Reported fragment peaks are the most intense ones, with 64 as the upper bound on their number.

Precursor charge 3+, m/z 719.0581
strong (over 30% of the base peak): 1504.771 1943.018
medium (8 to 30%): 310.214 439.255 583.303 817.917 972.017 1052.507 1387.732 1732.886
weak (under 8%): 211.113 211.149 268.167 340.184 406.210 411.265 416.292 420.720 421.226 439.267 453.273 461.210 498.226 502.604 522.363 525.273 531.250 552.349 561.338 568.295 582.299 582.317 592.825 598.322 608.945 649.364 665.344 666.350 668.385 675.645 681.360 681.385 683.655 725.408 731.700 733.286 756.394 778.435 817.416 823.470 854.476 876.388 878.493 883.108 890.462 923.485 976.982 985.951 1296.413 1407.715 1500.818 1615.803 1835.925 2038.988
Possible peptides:
1) IVPIVEPEILPDGDHDLKR [99%]
Formula: C97H159N25O30 | Precursor mass error: -7.4 ppm | Matched intensity: 68% | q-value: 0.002 | Precursor neutral mass: 2154.152 Da | Order not fixed by the main ion series: I1-V2, E8-I9, P11-D12, G13-D14, H15-D16, L17-R19
Fragment ions: 416.292 (y3), 668.385 (y5), 420.720 (y7 2+), 1052.507 (y9), 583.303 (y10 2+), 1407.715 (y12), 1504.771 (y13), 817.416 (y14 2+), 1732.886 (y15), 923.485 (y16 2+), 1943.018 (y17), 972.017 (y17 2+), 310.214 (b3), 522.363 (b5), 1615.803 (y14-H2O), 340.184 (PEI internal), 439.255 (PIVE internal), 453.273 (PEIL internal)

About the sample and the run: The proteins were cleaved with trypsin. Acquisition was done on timsTOF Pro.